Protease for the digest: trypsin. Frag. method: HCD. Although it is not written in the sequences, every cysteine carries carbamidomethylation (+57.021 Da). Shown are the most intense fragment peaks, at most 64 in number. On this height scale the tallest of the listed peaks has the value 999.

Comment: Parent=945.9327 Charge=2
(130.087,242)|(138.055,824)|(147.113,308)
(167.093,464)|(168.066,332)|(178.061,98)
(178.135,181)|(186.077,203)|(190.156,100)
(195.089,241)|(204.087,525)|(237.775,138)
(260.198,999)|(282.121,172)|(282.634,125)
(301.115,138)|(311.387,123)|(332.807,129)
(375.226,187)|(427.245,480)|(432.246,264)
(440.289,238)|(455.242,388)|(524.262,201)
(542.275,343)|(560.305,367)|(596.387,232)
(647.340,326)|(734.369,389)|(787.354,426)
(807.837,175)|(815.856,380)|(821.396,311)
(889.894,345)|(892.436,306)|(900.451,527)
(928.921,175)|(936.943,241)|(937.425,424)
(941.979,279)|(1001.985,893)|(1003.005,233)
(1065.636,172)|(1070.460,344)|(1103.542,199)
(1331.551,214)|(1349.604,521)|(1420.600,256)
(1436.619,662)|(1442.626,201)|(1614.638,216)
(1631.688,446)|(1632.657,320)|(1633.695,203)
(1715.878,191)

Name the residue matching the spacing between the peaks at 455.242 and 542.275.
Measured gap 87.033 versus residue mass 87.032: a match to serine (S).

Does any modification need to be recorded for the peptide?
None.

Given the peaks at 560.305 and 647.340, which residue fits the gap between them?
With a residue mass of 87.032, serine (S) matches the gap of 87.035.

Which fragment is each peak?
y1-NH3 130.09, y1 147.11, int GH-CO 167.09, int GH 195.09, y2 260.20, int GHS 282.12, int GAGD 301.12, y3 375.23, a4 427.25, y4 432.25, b4 455.24, b5-H2O 524.26, b5 542.28, y6 560.31, y7 647.34, y8 734.37, y17²⁺ 787.35, b18-NH3²⁺ 807.84, y18²⁺ 815.86, y9 821.40, y10 892.44, parent-H2O²⁺ 936.94, parent-NH3²⁺ 937.43, b11 1070.46, b14 1331.55, y15 1349.60, y16 1436.62, b18-NH3 1614.64, b18 1631.69

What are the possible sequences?
LFGHSGGDNNASSSGAGDIK
Est. probability: 0.99

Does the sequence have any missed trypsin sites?
Zero missed sites.

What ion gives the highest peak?
The ion at m/z 260.198 is y2, corresponding to the last 2 residues (IK), charge 1+.

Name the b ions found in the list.
b4, b5, b11, b14 and b18.